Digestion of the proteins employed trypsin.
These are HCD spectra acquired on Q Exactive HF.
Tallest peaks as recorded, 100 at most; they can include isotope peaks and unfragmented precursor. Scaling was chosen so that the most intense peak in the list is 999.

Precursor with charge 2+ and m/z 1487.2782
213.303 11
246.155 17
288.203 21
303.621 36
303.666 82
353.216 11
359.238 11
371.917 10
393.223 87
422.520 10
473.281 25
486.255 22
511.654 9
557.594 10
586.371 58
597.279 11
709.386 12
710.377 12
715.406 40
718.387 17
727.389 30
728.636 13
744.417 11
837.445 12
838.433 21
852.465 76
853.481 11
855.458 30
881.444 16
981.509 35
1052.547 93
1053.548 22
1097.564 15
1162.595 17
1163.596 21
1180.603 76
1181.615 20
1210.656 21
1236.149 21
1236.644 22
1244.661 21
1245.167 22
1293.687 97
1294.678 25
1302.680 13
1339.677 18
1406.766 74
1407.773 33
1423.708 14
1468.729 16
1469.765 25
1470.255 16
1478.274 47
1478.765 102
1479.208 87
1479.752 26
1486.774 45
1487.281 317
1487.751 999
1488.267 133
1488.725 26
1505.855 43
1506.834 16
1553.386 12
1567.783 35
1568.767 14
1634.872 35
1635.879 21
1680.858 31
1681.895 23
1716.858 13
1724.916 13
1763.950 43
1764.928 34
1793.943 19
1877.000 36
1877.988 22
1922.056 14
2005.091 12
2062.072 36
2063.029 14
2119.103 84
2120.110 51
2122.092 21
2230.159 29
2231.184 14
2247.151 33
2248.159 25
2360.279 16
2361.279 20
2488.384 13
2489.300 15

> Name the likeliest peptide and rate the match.
KLEDQLQGGQLEEVILQAEHELNLAR [secure]

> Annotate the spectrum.
y2: 246.16
b3-H2O: 353.22
y3: 359.24
y4: 473.28
b4: 486.26
y5: 586.37
b5-NH3: 597.28
b6-H2O: 709.39
b6-NH3: 710.38
y6: 715.41
b6: 727.39
y13-H2O²⁺: 744.42
b7-H2O: 837.45
b7-NH3: 838.43
y7: 852.47
b7: 855.46
y8: 981.51
y9: 1052.55
y9 iso1: 1053.55
b10: 1097.56
y10-H2O: 1162.60
y10-NH3: 1163.60
y10: 1180.60
y10 iso1: 1181.62
b11: 1210.66
y22-NH3²⁺: 1236.15
y22-NH3²⁺ iso1: 1236.64
y22²⁺: 1244.66
y22²⁺ iso1: 1245.17
y11: 1293.69
b12: 1339.68
y12: 1406.77
y12 iso1: 1407.77
b13: 1468.73
precursor-H2O²⁺: 1478.27
precursor-NH3²⁺: 1478.77
precursor²⁺: 1487.28
y13: 1505.86
b14: 1567.78
y14: 1634.87
y14 iso1: 1635.88
b15: 1680.86
y15: 1763.95
b16: 1793.94
y16: 1877.00
y16 iso1: 1877.99
b17: 1922.06
y17: 2005.09
y18: 2062.07
y19: 2119.10
y19 iso1: 2120.11
b19: 2122.09
y20-NH3: 2230.16
y20: 2247.15
y20 iso1: 2248.16
y21: 2360.28
y21 iso1: 2361.28